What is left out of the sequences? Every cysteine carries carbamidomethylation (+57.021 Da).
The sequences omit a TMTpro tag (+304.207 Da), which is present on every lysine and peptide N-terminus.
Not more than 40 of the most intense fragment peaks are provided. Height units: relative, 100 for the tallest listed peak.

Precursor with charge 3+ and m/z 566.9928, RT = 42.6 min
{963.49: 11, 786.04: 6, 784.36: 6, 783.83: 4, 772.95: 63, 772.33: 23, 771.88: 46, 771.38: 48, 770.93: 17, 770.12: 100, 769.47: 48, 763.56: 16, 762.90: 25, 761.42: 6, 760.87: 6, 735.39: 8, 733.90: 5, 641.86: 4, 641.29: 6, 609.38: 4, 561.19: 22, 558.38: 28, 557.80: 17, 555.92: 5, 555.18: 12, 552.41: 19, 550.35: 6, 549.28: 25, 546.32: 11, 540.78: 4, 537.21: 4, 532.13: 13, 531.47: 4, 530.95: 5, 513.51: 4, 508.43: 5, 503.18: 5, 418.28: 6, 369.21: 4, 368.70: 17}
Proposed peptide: IGNTGTDKER
Confidence in the match: 0.90
Not ruled out: -
Modified residues: only the fixed ones | Molecular formula: C59[13C]14H125N17[15N]4O24 | Monoisotopic mass: 1697.9557 Da | Precursor error: +0.5 ppm | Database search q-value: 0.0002 | Protein's organism: Streptomyces formicae
Annotation: 368.70 y3++, 418.28 b1, 555.92 y7++, 641.29 y9++, 762.90 b9++, 963.49 b7

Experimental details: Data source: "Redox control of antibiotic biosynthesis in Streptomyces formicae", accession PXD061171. The sample analysed here came from Streptomyces formicae. The digestion used trypsin. Setup: Orbitrap Eclipse, CID. Fragments were measured at unit resolution, so match them within 0.5 m/z.